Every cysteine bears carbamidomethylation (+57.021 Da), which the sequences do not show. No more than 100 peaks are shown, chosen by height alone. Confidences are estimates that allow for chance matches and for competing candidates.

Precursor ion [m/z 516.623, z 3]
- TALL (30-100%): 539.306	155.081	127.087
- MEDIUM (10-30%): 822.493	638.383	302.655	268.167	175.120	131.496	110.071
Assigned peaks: 175.12 -> y1 +R, 539.31 -> y5, 638.38 -> y6 +V, 822.49 -> y8 +AL, 155.08 -> b2 +GP, 268.17 -> b3 +L, 127.09 -> a2, 110.07 -> immonium H
Hits:
#1 GPLIDTEALVAHVGR [0.90]
Elemental formula: C68H114N20O21; Theoretical neutral mass: 1546.8467 Da; Matched intensity: 91%; Observed mass: 1546.847 Da

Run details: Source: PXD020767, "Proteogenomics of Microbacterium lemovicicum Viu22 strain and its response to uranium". Origin (species): Microbacterium sp. LEw-1055. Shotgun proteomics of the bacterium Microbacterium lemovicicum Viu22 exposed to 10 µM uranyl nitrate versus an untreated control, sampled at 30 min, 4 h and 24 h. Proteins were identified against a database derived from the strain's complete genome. Conditions of this sample: strain: Viu22. The protease used was trypsin. Acquisition instrument: Q Exactive HF.